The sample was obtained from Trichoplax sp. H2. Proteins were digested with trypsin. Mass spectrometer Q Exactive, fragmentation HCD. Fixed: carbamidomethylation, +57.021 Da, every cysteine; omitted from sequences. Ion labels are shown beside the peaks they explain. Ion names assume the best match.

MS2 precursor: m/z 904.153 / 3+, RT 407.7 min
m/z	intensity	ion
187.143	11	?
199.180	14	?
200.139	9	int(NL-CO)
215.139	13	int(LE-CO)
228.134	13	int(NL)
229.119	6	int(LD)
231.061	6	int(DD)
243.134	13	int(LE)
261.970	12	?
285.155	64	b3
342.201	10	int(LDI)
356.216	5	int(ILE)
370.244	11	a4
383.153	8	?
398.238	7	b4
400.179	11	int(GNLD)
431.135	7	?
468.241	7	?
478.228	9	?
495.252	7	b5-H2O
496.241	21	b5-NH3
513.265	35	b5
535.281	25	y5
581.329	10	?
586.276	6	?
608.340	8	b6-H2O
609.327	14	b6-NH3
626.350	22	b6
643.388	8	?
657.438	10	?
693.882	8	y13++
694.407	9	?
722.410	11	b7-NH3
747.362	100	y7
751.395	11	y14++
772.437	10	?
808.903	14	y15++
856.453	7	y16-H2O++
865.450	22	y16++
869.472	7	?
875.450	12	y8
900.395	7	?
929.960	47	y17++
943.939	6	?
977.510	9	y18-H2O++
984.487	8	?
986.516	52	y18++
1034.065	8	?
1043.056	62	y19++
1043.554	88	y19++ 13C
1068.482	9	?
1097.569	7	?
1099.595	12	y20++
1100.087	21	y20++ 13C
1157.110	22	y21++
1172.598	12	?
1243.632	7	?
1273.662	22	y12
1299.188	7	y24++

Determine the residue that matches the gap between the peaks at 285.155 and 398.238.
It works out to 113.083, which fits leucine or isoleucine (L/I) (residue mass 113.084).

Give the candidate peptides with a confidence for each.
IGNLDIILELDDLGEVLKPDTTASR
Estimated confidence: confident, 99%